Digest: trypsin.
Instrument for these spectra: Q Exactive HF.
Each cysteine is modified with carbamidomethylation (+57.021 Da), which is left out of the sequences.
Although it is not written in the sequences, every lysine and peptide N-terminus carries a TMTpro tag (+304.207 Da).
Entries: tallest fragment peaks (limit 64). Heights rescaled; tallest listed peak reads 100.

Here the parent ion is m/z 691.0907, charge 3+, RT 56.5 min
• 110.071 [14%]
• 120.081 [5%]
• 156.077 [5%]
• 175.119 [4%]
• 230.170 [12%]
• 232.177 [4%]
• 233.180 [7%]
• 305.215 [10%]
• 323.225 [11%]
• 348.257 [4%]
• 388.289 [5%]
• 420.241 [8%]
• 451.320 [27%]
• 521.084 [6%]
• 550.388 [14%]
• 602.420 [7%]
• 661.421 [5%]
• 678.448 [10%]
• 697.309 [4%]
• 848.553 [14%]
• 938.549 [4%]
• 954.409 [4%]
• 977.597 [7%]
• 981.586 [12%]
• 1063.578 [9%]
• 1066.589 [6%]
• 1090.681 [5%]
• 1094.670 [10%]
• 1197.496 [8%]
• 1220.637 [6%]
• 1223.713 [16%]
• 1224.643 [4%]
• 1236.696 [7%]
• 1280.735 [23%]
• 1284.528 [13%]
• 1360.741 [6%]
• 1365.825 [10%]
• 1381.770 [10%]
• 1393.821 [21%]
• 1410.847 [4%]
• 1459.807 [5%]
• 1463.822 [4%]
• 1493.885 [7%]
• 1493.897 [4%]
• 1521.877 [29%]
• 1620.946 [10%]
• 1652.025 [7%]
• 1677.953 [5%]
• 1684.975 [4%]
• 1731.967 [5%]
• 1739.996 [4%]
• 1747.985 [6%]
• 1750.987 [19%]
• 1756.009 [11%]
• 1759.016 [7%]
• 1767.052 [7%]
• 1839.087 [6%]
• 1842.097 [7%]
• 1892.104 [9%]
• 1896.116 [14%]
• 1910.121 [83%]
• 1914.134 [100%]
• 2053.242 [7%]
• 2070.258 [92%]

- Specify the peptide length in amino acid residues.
  The peptide is 10 residues long.

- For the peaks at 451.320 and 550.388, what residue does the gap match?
  Peak-to-peak difference 99.068; matches valine (V), residue mass 99.068.

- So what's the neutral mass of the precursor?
  Multiplying (m/z − 1.00728) by 3 gives a neutral mass of 2070.250 Da.

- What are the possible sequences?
  1. DKELEGLQVK (confidence 0.99)

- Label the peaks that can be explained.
  305.22 → cleaved tag
420.24 → b1
451.32 → y1
550.39 → y2
661.42 → y3-NH3
678.45 → y3
848.55 → y5
977.60 → y6
981.59 → b3
1090.68 → y7
1094.67 → b4
1223.71 → b5
1280.74 → b6
1365.83 → a7
1393.82 → b7
1493.89 → a8
1521.88 → b8
1620.95 → b9
1652.03 → y9